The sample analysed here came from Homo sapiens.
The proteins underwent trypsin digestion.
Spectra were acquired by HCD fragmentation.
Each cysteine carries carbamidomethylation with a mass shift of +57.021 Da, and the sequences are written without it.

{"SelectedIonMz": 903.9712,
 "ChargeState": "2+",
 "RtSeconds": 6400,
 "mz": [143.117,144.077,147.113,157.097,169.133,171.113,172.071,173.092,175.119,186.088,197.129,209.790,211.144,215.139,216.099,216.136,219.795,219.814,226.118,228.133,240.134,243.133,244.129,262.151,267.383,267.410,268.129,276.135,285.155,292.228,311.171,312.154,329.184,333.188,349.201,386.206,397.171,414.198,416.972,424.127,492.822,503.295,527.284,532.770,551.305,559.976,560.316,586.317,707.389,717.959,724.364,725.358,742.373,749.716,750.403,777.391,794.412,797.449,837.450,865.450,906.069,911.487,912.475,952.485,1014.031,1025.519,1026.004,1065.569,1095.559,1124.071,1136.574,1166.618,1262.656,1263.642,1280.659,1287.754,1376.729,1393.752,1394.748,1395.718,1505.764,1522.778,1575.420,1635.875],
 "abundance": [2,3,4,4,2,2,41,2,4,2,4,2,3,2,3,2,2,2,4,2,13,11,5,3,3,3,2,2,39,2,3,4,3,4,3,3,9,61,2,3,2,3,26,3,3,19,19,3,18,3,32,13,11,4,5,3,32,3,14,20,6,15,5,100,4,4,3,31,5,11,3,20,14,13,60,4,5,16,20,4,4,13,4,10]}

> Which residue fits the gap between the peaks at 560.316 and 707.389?
Peak-to-peak difference 147.073; matches phenylalanine (F), residue mass 147.068.

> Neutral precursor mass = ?
1805.928 Da, found by subtracting 1.00728 from the m/z and multiplying the difference by 2.

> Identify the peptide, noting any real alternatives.
(carb)-QIEINTISASFGGLASR (near certain, 99%)

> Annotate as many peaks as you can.
mz,ion
952.485,y10
414.198,b3
1280.659,y13
172.071,b1
285.155,b2
794.412,y8
724.364,b6-H2O
1065.569,y11
527.284,b4
865.450,y9
1394.748,y14 iso1
1166.618,y12
560.316,y6
707.389,y7
1393.752,y14
1262.656,y13-H2O
837.450,b7-H2O
1522.778,y15
1263.642,y13-NH3
243.133,internal IE
742.373,b6
1635.875,y16
397.171,b3-NH3
1376.729,y14-NH3
175.119,y1
197.129,internal TI-H2O
1505.764,y15-NH3
333.188,y3
216.099,internal NT
262.151,y2
777.391,y8-NH3
503.295,y5
144.077,a1
386.206,a3
311.171,internal INT-H2O
329.184,internal INT
268.129,b2-NH3
228.133,internal IN
215.139,internal TI
171.113,internal GL
143.117,internal GL-CO

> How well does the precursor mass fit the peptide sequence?
Using the theoretical m/z of 903.9709, one obtains an error of +0.4 ppm.

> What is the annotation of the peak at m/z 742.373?
Peak m/z 742.373 -> b6: the first 6 residues (QIEINT), charge 1+.